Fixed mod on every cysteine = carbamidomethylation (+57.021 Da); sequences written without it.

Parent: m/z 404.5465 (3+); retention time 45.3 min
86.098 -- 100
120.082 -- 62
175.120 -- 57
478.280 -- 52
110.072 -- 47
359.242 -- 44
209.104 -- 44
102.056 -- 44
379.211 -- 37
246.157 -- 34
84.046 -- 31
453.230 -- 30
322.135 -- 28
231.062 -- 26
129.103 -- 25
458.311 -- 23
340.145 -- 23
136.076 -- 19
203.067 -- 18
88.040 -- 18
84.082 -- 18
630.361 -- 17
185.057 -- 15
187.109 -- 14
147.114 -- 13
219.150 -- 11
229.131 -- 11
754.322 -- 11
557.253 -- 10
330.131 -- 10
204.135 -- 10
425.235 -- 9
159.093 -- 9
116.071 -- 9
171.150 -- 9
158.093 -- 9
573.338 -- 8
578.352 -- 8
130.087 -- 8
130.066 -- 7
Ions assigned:
mz,ion
84.046,imm(E-H2O)
86.098,imm(L/I)
88.040,imm(D)
102.056,imm(E)
110.072,imm(H)
158.093,y1-NH3+
175.120,y1+
209.104,b2+
229.131,y2-NH3+
246.157,y2+
322.135,b3-H2O+
340.145,b3+
359.242,y3+
425.235,a4+
453.230,b4+
458.311,y4+
573.338,y5+
630.361,y6+
754.322,b7+
Candidate peptides:
1. HAMIEGDVIAR: 0.99
Elemental formula: C51H86N16O16S; Calculated mass: 1210.6128 Da; Precursor error: +4.0 ppm; Matched intensity: 60%; Observed mass: 1210.618 Da; Stretches of unproven order: H1-A2

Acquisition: The digestion used trypsin. Instrument for these spectra: Q Exactive.